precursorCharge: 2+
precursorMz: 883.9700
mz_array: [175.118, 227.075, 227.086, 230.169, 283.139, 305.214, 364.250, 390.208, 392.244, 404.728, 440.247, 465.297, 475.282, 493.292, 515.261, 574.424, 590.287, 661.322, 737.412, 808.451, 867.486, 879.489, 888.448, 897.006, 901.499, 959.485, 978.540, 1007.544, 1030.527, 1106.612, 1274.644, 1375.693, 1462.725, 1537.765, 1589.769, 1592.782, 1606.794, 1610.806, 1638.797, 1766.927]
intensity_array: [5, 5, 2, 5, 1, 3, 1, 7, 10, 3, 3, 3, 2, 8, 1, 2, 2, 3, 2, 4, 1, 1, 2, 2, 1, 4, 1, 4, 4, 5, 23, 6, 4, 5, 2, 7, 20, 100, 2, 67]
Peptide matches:
#1 (tmtpro)-STPFAAQVAAESAGR - 99%
PTMs: a TMTpro tag on the N-terminus
Molecular formula: C70[13C]7H124N20[15N]2O25
Theoretical neutral mass: 1765.9284 Da
Precursor error: -1.6 ppm
Backbone bonds with an ion: 10 of 14
Measured neutral mass: 1765.925 Da
Residues whose order the peaks leave open: P3-F4, A10-E11, S12-G14
Assigned peaks: 175.12 -> y1, 305.21 -> intact tag, 364.25 -> a1, 390.21 -> y4, 392.24 -> b1, 465.30 -> a2, 475.28 -> b2-18, 493.29 -> b2, 515.26 -> internal PFAAQ, 590.29 -> y6, 661.32 -> y7, 737.41 -> b4, 808.45 -> b5, 879.49 -> b6, 888.45 -> y9, 959.49 -> y10, 1007.54 -> b7, 1030.53 -> y11, 1106.61 -> b8, 1274.64 -> y13, 1375.69 -> y14, 1766.93 -> p

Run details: Proteolysis was carried out with trypsin. Measurements were performed with Orbitrap Exploris 480 as the instrument. Peaks come from MaxQuant's processed lists, in which most multiply charged fragments are given as 1+.